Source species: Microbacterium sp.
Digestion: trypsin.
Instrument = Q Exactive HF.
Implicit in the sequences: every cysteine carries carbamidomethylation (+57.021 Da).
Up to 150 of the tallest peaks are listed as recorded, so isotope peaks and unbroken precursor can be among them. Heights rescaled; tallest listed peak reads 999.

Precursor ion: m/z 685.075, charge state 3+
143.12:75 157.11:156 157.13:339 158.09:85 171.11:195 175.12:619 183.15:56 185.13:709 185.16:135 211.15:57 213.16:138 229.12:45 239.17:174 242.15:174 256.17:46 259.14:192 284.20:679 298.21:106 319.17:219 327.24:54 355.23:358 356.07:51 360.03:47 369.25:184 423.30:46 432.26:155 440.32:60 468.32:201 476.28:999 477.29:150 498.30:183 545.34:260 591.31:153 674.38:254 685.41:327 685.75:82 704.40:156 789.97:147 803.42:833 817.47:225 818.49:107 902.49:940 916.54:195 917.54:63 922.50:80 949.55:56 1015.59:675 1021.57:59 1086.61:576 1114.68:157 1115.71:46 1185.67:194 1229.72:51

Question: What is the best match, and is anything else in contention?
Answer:
- RLVELGRDVVVLLDSITR | near certain

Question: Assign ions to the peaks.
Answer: y1-H2O+ (157.11), y1-NH3+ (158.09), y1+ (175.12), y2-NH3+ (259.14), int. VVV (298.21), y4+ (476.28), y4+ isotope (477.29), b4+ (498.30), y5+ (591.31), y6+ (704.40), y7+ (817.47), y8+ (916.54), y8+ isotope (917.54), b8-NH3+ (922.50), b9-NH3+ (1021.57), y10+ (1114.68), y11+ (1229.72)

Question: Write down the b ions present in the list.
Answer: b4.

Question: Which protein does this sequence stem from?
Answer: Transcription termination factor Rho (rho, A0A2T7W412, Microbacterium testaceum), residues 573 to 590 (other genes whose proteins hold it: 1).

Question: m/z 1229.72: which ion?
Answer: m/z 1229.72: y11+, the last 11 residues (DVVVLLDSITR), charge 1+.